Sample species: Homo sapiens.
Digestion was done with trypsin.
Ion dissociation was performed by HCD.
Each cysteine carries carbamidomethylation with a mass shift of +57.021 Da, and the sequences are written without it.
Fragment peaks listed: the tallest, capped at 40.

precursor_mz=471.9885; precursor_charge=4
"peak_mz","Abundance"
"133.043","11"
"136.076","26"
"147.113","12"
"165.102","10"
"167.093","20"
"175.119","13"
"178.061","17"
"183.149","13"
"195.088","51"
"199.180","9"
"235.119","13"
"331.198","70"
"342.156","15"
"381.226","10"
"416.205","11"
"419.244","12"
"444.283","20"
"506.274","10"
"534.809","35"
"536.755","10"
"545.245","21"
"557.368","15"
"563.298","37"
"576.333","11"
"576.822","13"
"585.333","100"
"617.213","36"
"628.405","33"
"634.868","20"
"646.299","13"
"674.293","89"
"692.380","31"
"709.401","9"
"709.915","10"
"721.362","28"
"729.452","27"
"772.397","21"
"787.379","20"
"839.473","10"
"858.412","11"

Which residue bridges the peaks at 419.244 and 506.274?
The spacing of 87.030 matches serine (S), whose residue mass is 87.032.

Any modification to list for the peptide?
None.

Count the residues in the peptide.
Residues: 16.

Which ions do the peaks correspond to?
175.119 = y1 +R | 419.244 = y3 +ML | 506.274 = y4 +S | 563.298 = y5 +G | 534.809 = y9++ | 585.333 = y10++ +T | 634.868 = y11++ +V | 692.380 = y12++ +D | 772.397 = y13++ +C | 195.088 = b2 +GH | 342.156 = b3 +F | 617.213 = b5 +CD | 536.755 = b9++ | 576.333 = y10-H2O++ | 576.822 = y10-NH3++ | 167.093 = a2 | 133.043 = immonium C(cam)

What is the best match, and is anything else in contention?
GHFCDVTVRIHGSMLR 99%

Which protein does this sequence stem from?
Zinc finger and BTB domain-containing protein 20 (ZBTB20, Q9HC78), residues 101 to 116.

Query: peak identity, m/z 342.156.
The identity of the m/z 342.156 peak is b3: the first 3 residues (GHF), charge 1+.

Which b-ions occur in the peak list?
b2, b3, b5 and b9.